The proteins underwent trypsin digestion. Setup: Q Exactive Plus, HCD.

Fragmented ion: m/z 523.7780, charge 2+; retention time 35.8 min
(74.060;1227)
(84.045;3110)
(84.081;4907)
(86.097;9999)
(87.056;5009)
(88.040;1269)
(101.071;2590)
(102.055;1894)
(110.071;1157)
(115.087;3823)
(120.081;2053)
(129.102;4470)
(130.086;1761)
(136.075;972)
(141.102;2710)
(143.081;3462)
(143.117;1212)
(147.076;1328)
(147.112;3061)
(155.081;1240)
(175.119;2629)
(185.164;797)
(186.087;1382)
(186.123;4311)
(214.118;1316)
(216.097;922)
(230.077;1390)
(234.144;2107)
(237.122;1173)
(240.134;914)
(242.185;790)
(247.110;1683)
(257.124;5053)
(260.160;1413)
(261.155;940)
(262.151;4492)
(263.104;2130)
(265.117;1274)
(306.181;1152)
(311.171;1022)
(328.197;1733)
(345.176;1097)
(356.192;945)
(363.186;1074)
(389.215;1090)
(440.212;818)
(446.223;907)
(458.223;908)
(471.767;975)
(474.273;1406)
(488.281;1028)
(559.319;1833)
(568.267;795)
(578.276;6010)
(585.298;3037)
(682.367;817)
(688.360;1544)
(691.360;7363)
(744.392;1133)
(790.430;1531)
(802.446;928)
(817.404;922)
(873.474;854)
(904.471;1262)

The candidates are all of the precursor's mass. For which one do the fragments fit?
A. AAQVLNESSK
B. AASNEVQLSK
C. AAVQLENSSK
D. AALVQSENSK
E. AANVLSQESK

Choose E, AANVLSQESK. Series b and y, matched ions: 4 for A, 4 for B, 4 for C, 4 for D and 10 for E.

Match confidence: 99%
Explained peaks:
ion	m/z
Imm-E-H2O	84.045
Imm-K-NH3	84.081
Imm-L/I	86.097
Imm-N	87.056
Imm-Q	101.071
Imm-E	102.055
a2	115.087
y1-H2O	129.102
y1-NH3	130.086
b2	143.081
y1	147.112
y2	234.144
b3	257.124
a4	328.197
y3-H2O	345.176
b4	356.192
y3	363.186
LSQE internal	458.223
y5	578.276
y6	691.360
y7	790.430
y8	904.471